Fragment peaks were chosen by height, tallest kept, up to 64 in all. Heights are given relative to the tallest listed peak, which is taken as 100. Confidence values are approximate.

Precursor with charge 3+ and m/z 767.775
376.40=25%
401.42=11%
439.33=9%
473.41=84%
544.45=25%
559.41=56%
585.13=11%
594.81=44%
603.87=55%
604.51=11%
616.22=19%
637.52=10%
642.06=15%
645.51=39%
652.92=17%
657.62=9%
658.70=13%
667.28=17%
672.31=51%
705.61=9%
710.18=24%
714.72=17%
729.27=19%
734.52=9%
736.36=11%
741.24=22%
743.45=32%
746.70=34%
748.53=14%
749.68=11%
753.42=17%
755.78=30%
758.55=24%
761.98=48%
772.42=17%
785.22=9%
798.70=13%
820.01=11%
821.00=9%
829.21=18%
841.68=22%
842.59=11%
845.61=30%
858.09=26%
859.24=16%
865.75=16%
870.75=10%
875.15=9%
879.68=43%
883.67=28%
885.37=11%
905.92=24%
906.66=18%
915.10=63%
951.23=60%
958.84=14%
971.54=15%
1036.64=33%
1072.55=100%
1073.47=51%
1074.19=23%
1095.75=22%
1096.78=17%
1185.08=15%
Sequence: (+229.16)-GNPSGIQPDLLISLTAPK(+229.16), carrying a sodium ion in place of a proton (+21.982 Da) at an undetermined site (prob. 0.90)
Measured neutral mass: 2300.303 Da
Fragment ions:
376.40 → y1
401.42 → b2
473.41 → y2
544.45 → y3
559.41 → b9++
645.51 → y4
672.31 → b11++
710.18 → y11++
729.27 → b12++
758.55 → y5
761.98 → precursor-H2O+++
772.42 → b13++
820.01 → b14-H2O++
829.21 → b14++
845.61 → y6
870.75 → b15-H2O++
879.68 → b15++
883.67 → b7
915.10 → b16++
951.23 → y16++

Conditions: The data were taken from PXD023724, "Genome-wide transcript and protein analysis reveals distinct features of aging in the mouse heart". The sample analysed here came from Mus musculus. Sample details: strain: Diversity Outbred; material: heart; mixed in run: 10 mice of ages 6, 12 and 18 months, both sexes. Digested with trypsin. Acquisition: CID on Orbitrap Fusion. Expect fragment mass errors of up to 0.5 m/z.